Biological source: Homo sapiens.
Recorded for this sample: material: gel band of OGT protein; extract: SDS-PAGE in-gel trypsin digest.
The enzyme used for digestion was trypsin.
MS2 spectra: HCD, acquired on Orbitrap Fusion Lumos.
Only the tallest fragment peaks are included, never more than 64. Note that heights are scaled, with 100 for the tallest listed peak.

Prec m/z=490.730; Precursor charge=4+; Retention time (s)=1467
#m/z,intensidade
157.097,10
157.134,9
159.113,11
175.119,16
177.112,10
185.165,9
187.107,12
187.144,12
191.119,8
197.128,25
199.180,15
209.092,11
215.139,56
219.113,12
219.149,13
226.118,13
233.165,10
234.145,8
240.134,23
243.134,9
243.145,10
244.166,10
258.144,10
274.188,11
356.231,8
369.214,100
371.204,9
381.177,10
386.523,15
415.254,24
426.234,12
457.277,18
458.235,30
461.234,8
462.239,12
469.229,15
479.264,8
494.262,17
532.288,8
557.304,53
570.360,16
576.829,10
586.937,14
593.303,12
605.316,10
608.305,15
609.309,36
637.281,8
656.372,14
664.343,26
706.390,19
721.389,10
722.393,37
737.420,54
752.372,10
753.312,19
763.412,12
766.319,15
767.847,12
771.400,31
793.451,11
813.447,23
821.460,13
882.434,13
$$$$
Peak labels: no assignments
Candidate: no confident match
Precursor neutral mass: 1958.891 Da